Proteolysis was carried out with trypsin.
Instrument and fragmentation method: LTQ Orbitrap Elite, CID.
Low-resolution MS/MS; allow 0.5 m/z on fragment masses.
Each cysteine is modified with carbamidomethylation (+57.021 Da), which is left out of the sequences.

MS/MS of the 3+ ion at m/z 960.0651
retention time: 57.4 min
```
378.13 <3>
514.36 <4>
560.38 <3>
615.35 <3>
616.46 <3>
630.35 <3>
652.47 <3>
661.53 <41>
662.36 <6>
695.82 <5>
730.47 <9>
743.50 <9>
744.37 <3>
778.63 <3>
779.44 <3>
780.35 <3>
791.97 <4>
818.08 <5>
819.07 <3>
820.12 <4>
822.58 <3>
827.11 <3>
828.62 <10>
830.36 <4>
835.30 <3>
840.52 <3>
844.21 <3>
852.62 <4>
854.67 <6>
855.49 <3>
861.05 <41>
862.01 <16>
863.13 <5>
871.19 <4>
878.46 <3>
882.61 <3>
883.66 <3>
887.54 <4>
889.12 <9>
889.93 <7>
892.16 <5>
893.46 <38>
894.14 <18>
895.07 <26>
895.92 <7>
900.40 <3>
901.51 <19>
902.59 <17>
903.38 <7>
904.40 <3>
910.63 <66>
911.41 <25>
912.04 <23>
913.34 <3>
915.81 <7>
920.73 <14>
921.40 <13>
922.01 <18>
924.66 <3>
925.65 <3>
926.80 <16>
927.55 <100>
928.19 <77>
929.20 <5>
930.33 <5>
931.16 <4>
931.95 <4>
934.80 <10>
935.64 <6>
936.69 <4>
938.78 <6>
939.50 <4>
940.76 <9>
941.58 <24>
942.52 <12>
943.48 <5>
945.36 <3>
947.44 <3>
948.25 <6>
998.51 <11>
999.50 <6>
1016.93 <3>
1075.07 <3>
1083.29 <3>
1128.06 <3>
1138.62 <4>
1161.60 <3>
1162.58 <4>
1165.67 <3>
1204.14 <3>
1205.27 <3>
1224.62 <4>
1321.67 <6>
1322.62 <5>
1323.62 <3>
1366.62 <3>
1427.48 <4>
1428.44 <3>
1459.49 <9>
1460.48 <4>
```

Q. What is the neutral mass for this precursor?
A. Applying (m/z − 1.00728) × 3 yields 2877.173 Da.

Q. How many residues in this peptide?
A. Length: 26 residues.

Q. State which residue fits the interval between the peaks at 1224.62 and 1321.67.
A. The peaks are 97.05 apart, matching proline (P) with residue mass 97.05.

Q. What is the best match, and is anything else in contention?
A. AEPHS(+79.97)EDDSRDAS(+79.97)PPEPASPTIGLDK
Assignment confidence: 90%

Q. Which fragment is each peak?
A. 661.53 = y13(2+), 730.47 = b13-H3PO4(2+), 743.50 = y7, 744.37 = y7 iso1, 780.35 = y15(2+), 830.36 = y8, 861.05 = y23(3+) or y24-H3PO4(3+), 893.46 = y24(3+), 901.51 = y9, 910.63 = y18-H3PO4(2+), 927.55 = prec-H3PO4(3+), 940.76 = b16(2+) or b17-H3PO4(2+), 998.51 = y10, 999.50 = y10 iso1, 1224.62 = y12, 1321.67 = y13, 1322.62 = y13 iso1, 1459.49 = b13-H3PO4, 1460.48 = b13-H3PO4 iso1

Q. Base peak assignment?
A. The signal at m/z 927.55 is annotated prec-H3PO4(3+): the whole peptide after loss of phosphoric acid.